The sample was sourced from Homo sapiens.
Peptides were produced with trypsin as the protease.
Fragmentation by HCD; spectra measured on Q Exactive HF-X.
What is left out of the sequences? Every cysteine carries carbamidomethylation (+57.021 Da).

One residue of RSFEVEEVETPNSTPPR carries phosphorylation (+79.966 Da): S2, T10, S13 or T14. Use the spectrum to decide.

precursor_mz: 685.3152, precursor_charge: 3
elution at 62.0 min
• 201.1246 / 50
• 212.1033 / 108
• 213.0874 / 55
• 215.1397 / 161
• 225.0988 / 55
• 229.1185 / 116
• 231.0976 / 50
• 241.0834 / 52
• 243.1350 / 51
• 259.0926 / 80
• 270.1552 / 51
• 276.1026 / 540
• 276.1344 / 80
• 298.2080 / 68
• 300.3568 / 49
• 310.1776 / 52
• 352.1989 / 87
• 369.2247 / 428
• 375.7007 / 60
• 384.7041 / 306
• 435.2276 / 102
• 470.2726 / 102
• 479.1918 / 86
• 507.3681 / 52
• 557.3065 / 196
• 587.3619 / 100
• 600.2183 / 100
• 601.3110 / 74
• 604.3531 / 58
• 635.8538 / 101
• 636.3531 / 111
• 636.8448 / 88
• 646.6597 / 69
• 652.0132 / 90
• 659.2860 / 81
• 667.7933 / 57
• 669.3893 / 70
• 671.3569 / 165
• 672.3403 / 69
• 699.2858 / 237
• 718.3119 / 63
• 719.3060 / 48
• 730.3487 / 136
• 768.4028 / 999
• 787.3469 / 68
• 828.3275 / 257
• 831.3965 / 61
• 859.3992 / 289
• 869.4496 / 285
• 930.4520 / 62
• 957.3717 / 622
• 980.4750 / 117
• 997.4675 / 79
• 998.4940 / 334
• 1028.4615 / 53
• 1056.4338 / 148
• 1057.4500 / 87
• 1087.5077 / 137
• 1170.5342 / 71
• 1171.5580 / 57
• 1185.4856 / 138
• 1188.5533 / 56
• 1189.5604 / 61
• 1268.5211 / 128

The modification lies on S2, hence RS[Phospho]FEVEEVETPNSTPPR. Judged by y8 at 869.4496, b7 at 957.3717 and y9 at 998.4940, the fit is to S2 and not to T10. The observation of y7 at 768.4028, b7 at 957.3717 and y9 at 998.4940 is consistent with S2 and inconsistent with S13. Ion evidence (y7 at 768.4028, b7 at 957.3717 and y9 at 998.4940) fits S2, not T14.

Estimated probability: 0.99
Fragment annotation: 201.1246 [EV-CO internal], 212.1033 [PN internal], 213.0874 [ET-H2O internal], 229.1185 [EV internal], 231.0976 [ET internal], 241.0834 [EE-H2O internal], 259.0926 [EE internal], 352.1989 [y3-NH3], 369.2247 [y3], 375.7007 [y7-H2O^2], 384.7041 [y7^2], 435.2276 [y8^2], 470.2726 [y4], 479.1918 [b7^2], 557.3065 [y5], 600.2183 [b4], 601.3110 [b5-H3PO4], 699.2858 [b5], 730.3487 [b6-H3PO4], 768.4028 [y7], 828.3275 [b6], 859.3992 [b7-H3PO4], 869.4496 [y8], 957.3717 [b7], 980.4750 [y9-H2O], 998.4940 [y9], 1056.4338 [b8], 1087.5077 [b9-H3PO4], 1185.4856 [b9], 1188.5533 [b10-H3PO4], 1189.5604 [b10-H3PO4 13C], 1268.5211 [b10-H2O]